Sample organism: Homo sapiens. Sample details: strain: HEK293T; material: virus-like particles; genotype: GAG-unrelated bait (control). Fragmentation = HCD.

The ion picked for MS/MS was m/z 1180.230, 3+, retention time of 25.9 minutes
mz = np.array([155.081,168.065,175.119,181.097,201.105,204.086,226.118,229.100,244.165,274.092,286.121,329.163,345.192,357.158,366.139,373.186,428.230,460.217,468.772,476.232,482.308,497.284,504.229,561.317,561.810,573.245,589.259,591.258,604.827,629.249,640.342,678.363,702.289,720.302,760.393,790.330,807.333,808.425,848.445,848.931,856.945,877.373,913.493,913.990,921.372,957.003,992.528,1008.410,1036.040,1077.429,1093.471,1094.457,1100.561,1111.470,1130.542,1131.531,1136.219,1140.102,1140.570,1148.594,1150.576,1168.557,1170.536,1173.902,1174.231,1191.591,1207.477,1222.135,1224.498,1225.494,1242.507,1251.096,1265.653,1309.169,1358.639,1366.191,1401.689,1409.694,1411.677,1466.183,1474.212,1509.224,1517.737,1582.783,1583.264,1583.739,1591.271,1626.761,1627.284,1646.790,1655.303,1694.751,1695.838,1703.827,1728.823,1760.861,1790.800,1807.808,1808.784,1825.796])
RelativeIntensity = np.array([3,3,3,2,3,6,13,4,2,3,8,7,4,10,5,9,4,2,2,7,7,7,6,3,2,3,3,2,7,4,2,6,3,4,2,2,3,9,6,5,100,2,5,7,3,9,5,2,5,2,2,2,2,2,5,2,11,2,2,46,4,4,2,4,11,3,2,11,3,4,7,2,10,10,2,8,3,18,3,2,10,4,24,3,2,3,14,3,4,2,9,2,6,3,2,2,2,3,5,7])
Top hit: MPGAFSESNSSFPQSASLPPYFSQGPSNRPPIR at M+1
Conf.: 0.90
Mods: none
Calculated monoisotopic mass: 3536.6783 Da
Protein: Lymphocyte cytosolic protein 2 (LCP2, Q13094)
Location: 360-392
Taxon: Homo sapiens
Precursor neutral mass: 3537.668 Da (M+1 peak)
Order taken from the database: P13-Q14, P20-Y21, P26-R29, P30-I32
Peak assignments: y15++ 856.945, y21++ 1148.594, y28++ 1517.737, y26++ 1409.694, y29++ 1591.271, int. PQ 226.118, y32+++ 1136.219, y22++ 1222.135, prec-NH3+++ 1174.231, b4+ 357.158, y24++ 1309.169, y27++ 1474.212, y23++ 1265.653, y31++ 1655.303, y17++ 957.003, int. FPQ 373.186, y14++ 808.425, b3+ 286.121, y25++ 1366.191, b18+ 1825.796, y9++ 497.284, a4+ 329.163, a5+ 476.232, y16++ isotope 913.990, y11++ 604.827, b12+ 1242.507, y4+ 482.308, b5+ 504.229, y12++ 678.363, y15-NH3+ 1695.838, y15-NH3++ 848.445, y19++ 1036.040, b18-NH3+ 1808.784, y16++ 913.493, y18++ 992.528, b7+ 720.302, b12-NH3+ 1225.494, y28-NH3++ 1509.224, b2+ 229.100, prec-H2O+++ 1173.902, b12-H2O+ 1224.498, y32++ 1703.827, a2+ 201.105, y1+ 175.119, y10++ 561.317, int. PG 155.081, b18-H2O+ 1807.808, b9+ 921.372, b8+ 807.333, int. PGAFSE 589.259, b7-H2O+ 702.289, b6-H2O+ 573.245, y8++ 468.772, int. SFPQ 460.217, b10+ 1008.410, b6+ 591.258, b11-H2O+ 1077.429, y31-NH3++ 1646.790